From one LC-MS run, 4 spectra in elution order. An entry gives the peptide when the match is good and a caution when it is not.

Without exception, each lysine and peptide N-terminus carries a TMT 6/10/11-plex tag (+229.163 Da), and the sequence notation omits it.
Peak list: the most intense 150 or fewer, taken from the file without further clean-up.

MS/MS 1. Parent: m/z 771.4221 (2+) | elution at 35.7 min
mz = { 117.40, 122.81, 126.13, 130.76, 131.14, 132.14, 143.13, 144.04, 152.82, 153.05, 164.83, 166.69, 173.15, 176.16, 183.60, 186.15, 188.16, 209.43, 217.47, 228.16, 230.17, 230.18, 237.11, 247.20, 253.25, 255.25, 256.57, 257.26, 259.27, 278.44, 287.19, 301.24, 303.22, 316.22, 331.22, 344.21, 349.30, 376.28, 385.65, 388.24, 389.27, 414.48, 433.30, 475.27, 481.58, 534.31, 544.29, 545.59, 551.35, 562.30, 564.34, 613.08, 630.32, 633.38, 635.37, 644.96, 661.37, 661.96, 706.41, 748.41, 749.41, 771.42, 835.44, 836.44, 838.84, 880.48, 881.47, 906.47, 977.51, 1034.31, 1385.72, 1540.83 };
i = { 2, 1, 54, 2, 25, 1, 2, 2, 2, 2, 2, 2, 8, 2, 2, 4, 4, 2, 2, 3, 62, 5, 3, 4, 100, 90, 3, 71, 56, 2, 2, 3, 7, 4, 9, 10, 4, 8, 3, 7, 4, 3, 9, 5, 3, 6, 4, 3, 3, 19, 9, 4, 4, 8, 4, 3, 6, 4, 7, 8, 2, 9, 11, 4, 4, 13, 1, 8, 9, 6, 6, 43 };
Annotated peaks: reporter = 126.13, reporter = 131.14, reporter M+1 = 132.14, intact tag = 230.17, a1 = 303.22, b1 = 331.22, y1 = 376.28, b2 = 388.24, y2 = 433.30, b3 = 475.27, a4 = 534.31, b4-H2O = 544.29, b4 = 562.30, y3 = 564.34, a5 = 633.38, y4 = 635.37, b5 = 661.37, y5 = 706.41, b6 = 748.41, b6 M+1 = 749.41, b7 = 835.44, b7 M+1 = 836.44, y7 = 880.48, b8 = 906.47, b9 = 977.51, parent = 1540.83
Top hit: TGSSVSSAAMGK with an M+1 precursor (almost certain, 99%)
Explained intensity: 43%; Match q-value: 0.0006

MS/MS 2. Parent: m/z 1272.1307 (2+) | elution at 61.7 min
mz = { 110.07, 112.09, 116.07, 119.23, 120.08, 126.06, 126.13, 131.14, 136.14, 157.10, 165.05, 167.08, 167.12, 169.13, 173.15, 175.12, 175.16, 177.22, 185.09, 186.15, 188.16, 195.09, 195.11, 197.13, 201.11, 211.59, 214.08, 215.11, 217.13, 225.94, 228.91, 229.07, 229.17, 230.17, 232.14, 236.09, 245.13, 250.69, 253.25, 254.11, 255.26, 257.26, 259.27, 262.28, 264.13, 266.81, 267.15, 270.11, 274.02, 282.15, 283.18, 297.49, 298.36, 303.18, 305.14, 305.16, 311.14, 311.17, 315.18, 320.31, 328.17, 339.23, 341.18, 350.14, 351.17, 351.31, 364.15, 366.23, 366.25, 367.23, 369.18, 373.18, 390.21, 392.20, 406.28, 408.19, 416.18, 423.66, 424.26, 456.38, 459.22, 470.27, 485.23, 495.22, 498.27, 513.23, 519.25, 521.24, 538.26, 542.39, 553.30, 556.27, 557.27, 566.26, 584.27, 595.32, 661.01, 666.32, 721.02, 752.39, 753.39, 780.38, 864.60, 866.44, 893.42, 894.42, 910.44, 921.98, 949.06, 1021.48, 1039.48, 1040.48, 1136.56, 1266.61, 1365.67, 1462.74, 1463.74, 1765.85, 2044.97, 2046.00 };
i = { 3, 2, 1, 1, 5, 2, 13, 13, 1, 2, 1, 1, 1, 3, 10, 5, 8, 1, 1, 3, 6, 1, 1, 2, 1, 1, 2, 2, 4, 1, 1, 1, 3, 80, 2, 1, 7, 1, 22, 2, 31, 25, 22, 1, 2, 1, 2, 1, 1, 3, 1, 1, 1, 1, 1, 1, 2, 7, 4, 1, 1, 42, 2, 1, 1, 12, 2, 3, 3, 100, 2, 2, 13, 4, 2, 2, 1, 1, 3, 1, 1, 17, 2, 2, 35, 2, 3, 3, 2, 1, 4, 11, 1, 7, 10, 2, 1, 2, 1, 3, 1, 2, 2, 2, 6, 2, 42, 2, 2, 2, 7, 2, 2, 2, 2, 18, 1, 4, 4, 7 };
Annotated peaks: imm. H = 110.07, imm. R-NH3 = 112.09, imm. F = 120.08, reporter = 126.13, reporter = 131.14, internal-PS-CO = 157.10, internal-PS-H2O = 167.08, internal-PP-CO = 167.12, internal-PV-CO = 169.13, y1 = 175.12, internal-PS = 185.09, internal-PP = 195.11, internal-PV = 197.13, y2-NH3 = 215.11, internal-PF-CO = 217.13, intact tag = 230.17, y2 = 232.14, internal-PF = 245.13, internal-PPS-H2O = 264.13, internal-PPS = 282.15, y3 = 303.18, internal-PVN = 311.17, a1 = 339.23, internal-FES = 364.15, b1 = 367.23, internal-PPSS = 369.18, y4-NH3 = 373.18, y4 = 390.21, internal-PFF = 392.20, internal-PSSGS = 416.18, internal-PVNL = 424.26, a2 = 470.27, b2 = 498.27, internal-PPSSGS = 513.23, y5 = 519.25, internal-EPFF = 521.24, internal-PVNLE = 553.30, b3 = 595.32, y6 = 666.32, b6 = 866.44, y8-NH3 = 893.42, y8-NH3 M+1 = 894.42, y8 = 910.44, y9-H2O = 1021.48, y9 = 1039.48, y9 M+1 = 1040.48, y11 = 1266.61, y12 = 1365.67, y13 = 1462.74, y13 M+1 = 1463.74, y20 = 2046.00
Top hit: HMPPSSGSAPVNLEPFFESAGR (almost certain, 99%)
Precursor error: -0.4 ppm; Explained intensity: 66%; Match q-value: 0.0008

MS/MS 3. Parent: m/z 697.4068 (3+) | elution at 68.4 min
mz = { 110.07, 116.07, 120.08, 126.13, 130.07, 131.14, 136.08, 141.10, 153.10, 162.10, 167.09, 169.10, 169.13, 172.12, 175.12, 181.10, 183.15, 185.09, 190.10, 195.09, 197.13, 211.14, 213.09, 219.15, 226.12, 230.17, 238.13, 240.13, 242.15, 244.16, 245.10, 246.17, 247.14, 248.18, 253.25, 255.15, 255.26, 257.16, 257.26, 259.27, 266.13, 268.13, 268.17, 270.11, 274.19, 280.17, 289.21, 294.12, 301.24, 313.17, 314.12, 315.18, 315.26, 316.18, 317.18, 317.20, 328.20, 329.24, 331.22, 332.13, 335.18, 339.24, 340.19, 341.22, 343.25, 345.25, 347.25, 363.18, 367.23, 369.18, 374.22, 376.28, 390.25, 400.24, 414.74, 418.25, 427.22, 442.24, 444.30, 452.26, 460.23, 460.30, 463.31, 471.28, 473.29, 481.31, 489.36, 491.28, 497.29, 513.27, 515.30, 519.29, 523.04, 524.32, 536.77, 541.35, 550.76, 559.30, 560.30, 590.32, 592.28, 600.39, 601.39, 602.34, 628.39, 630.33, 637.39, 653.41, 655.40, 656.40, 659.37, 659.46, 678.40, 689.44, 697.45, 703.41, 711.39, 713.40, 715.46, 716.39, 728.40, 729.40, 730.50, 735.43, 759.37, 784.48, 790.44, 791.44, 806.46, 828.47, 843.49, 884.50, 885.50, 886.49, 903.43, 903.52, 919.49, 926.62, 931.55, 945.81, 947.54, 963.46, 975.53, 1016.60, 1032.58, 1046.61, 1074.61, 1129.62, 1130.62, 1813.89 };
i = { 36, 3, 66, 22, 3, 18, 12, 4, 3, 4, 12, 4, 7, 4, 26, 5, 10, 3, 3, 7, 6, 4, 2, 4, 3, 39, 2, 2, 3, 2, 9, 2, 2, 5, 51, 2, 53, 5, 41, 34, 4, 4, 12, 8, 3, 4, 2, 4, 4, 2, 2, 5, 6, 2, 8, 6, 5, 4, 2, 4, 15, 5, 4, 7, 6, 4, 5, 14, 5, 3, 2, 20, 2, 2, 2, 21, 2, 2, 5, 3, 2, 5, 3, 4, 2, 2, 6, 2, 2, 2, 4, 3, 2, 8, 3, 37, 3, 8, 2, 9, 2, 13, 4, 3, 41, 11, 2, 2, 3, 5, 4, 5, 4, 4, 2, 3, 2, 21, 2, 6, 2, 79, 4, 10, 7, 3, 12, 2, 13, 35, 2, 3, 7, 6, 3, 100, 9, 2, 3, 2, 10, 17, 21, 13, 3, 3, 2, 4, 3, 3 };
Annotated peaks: imm. H = 110.07, imm. F = 120.08, reporter = 126.13, reporter = 131.14, y1 = 175.12, internal-PAG = 226.12, intact tag = 230.17, y2-NH3 = 257.16, internal-AGH = 266.13, internal-PVA = 268.17, y2 = 274.19, a1 = 315.26, y3-NH3 = 328.20, b1 = 343.25, internal-PAGH = 363.18, internal-PVAV = 367.23, b2 = 444.30, y9++ = 452.26, internal-PAGHP = 460.23, y5-NH3 = 524.32, y5 = 541.35, internal-PAGHPV = 559.30, internal-PAGHPV M+1 = 560.30, y6 = 678.40, b5-H2O = 711.39, b5 = 729.40, y7 = 735.43, y8 = 806.46, b6 = 828.47, y9-NH3 = 886.49, y9 = 903.52, a7 = 947.54, b7 = 975.53, y10 = 1016.60, a8 = 1046.61, b8 = 1074.61
Top hit: LTP(ox)GDVFVIPAGHPVAVR (about even, 45%) / anything else (about even, 55%)

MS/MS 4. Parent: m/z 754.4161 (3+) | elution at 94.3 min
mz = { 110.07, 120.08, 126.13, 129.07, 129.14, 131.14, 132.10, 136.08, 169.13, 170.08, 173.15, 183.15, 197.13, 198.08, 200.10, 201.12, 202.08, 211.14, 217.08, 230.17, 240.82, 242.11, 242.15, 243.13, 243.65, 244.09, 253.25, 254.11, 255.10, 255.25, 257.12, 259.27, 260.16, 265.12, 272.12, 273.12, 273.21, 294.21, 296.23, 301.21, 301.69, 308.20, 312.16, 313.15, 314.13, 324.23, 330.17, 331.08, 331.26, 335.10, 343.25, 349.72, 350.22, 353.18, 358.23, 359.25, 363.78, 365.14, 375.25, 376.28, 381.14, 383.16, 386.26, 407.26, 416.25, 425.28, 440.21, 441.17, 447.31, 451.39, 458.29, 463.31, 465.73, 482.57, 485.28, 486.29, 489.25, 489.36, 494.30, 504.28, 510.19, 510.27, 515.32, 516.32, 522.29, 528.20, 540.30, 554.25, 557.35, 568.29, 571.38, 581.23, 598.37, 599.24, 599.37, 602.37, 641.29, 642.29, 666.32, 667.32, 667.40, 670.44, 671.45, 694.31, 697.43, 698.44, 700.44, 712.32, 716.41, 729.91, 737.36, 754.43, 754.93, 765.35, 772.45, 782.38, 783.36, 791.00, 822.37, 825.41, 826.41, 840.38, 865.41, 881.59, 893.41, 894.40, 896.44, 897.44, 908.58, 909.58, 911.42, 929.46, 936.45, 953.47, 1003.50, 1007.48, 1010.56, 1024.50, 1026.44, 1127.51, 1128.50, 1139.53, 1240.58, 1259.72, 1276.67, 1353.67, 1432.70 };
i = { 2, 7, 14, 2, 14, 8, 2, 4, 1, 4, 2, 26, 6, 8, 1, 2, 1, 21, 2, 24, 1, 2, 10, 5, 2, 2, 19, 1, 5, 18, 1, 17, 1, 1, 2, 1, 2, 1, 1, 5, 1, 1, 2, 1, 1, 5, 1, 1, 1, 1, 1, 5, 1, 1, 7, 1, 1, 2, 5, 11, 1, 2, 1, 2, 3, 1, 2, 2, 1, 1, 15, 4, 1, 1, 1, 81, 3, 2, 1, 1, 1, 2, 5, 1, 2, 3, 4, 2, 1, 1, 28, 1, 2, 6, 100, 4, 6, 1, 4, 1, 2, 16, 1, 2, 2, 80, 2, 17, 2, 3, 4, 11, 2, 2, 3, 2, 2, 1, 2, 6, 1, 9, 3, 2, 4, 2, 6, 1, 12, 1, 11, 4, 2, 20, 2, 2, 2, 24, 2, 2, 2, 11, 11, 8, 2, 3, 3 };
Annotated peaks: none
Top hit: no reliable match

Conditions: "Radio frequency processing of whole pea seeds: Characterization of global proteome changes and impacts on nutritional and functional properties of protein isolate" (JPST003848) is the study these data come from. Species of origin: Lathyrus oleraceus subsp. oleraceus. Recorded for this sample: material: seed protein isolate. Enzyme: trypsin. Analysis was carried out on Q Exactive.